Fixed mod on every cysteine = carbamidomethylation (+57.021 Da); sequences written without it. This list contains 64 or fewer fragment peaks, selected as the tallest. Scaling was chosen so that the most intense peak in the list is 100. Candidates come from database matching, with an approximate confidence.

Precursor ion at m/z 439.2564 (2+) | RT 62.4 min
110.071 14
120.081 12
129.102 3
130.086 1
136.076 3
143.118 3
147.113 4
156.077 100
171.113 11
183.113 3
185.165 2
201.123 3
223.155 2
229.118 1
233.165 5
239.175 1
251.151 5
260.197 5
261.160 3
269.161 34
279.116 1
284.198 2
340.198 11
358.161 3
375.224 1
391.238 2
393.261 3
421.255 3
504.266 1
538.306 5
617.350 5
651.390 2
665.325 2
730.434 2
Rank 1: FLLEDLK, almost certain, 98%
PTMs: none
Elemental formula: C42H68N8O12
Mass error: +2.9 ppm
Explained intensity: 16%
Bonds covered: 6 of 6
Order not fixed by the main ion series: none
Fragment matches:
147.113 → y1
260.197 → y2
375.224 → y3
504.266 → y4
617.350 → y5
730.434 → y6
261.160 → b2
129.102 → y1-H2O
130.086 → y1-NH3
233.165 → a2
120.081 → immonium F

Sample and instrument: Proteins were subjected to digestion with trypsin. The mass spectrometer used was Orbitrap Exploris 480, with HCD as the fragmentation method.